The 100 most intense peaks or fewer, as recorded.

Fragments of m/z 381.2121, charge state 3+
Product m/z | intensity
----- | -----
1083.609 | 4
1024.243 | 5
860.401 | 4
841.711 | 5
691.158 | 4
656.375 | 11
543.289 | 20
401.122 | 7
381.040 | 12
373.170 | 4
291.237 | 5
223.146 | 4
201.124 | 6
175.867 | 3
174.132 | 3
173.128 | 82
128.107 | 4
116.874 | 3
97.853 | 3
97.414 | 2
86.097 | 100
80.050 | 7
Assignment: SIGDIISATHK, highly likely, 90%
Calculated mass: 1140.6139 Da
Error: +0.5 ppm
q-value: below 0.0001
Source protein: Phosphoribosylformylglycinamidine cyclo-ligase (purM, A0A060HQ82)
Position in protein: 27-37
Measured neutral mass: 1140.614 Da
Residues the ladder does not order: S1-I2, G3-D4, S7-K11
Explained peaks:
543.289 → y5
656.375 → y6
201.124 → b2
373.170 → b4
173.128 → a2
86.097 → imm L/I
174.132 → a2 isotope

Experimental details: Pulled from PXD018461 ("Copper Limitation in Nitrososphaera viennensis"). Biological source: Nitrososphaera viennensis EN76. Recorded for this sample: strain: EN76; material: cells; treatment: copper limitation (TETA chelator); time: 13 days; extract: TRIzol protein extract. Cleavage enzyme: trypsin. These spectra were measured on Q Exactive Plus. The peak lists were processed by MaxQuant, which moves fragments of known charge to their 1+ m/z.